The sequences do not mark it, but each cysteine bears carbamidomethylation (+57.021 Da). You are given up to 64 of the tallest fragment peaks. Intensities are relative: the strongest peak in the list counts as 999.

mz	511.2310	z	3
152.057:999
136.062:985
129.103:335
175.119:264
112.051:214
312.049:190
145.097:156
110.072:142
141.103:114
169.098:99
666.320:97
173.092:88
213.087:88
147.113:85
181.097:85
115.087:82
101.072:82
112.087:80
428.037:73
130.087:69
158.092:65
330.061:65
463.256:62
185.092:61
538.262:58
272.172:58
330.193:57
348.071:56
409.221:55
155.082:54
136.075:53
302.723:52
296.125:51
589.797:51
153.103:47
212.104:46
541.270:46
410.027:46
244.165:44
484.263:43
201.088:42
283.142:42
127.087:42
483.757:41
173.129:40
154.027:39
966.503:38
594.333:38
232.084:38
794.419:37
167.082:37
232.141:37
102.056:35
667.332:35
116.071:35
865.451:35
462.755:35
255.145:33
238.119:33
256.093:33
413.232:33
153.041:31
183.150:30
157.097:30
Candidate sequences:
* TAT[+79.9663]PDTAKQEAYR [90%]
* T[+79.9663]ATPDTAKQEAYR [5%]
The doubt is over which residue is modified.
Theoretical neutral mass: 1530.6716 Da
Share of listed intensity explained: 22%
Bonds covered: 10 of 12
Organism: Neurospora crassa
Measured neutral mass: 1530.671 Da
Assignments, taking the likeliest candidate: 101.07 [immonium Q], 102.06 [immonium E], 112.09 [immonium R-NH3], 136.08 [immonium Y], 145.10 [a2], 155.08 [b2-H2O], 158.09 [y1-NH3], 173.09 [b2], 175.12 [y1], 409.22 [y3], 483.76 [y8 2+], 484.26 [y8 2+ isotope], 538.26 [y4], 541.27 [y9 2+], 589.80 [y10 2+], 666.32 [y5], 794.42 [y6], 865.45 [y7], 966.50 [y8]

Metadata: The sample was taken from Neurospora crassa. Sample details: strain: FGSC 2489; genotype: wild type; medium: Vogel's salts, pre-grown on 2% sucrose; treatment: D-xylose; dose: 2 mM; time: 2 minute; extract: IMAC phosphopeptide enrichment. Digestion of the proteins employed trypsin. Instrument: Q Exactive.